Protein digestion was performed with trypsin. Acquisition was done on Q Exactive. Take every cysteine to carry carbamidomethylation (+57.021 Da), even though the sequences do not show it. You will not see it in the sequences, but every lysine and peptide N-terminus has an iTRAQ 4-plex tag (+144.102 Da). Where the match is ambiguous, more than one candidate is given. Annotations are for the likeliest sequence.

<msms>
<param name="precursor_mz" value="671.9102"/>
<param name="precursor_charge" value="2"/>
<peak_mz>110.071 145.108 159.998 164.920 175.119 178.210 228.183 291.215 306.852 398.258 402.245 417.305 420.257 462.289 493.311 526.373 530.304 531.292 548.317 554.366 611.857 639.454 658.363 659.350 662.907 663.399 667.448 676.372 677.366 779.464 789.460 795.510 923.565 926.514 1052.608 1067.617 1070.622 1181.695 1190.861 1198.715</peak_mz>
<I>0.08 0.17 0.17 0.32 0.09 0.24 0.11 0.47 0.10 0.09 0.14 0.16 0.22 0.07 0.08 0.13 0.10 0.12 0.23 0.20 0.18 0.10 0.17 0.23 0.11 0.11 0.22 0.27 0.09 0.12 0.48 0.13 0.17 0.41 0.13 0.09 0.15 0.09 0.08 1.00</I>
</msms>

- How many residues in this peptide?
  7 amino acid residues.

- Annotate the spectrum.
  m/z 291.215: y1 +K
m/z 420.257: y2 +E
m/z 548.317: y3 +Q
m/z 676.372: y4 +Q
m/z 789.460: y5 +L
m/z 926.514: y6 +H
m/z 417.305: b1 +K
m/z 554.366: b2 +H
m/z 667.448: b3 +L
m/z 795.510: b4 +Q
m/z 398.258: b4(2+)
m/z 923.565: b5 +Q
m/z 462.289: b5(2+)
m/z 1052.608: b6 +E
m/z 402.245: y2-H2O
m/z 530.304: y3-H2O
m/z 531.292: y3-NH3
m/z 658.363: y4-H2O
m/z 659.350: y4-NH3
m/z 526.373: a2
m/z 639.454: a3
m/z 662.907: p-H2O(2+)
m/z 663.399: p-NH3(2+)
m/z 110.071: Imm-H
m/z 145.108: whole tag

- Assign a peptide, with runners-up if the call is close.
  KHLQQEK [near certain, 99%]

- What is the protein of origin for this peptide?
  Outer dense fiber protein 2 (Odf2, A3KGV1), residues 198 to 204; it is shared, with other genes numbering 2.

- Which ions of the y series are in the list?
  y1, y2, y3, y4, y5 and y6.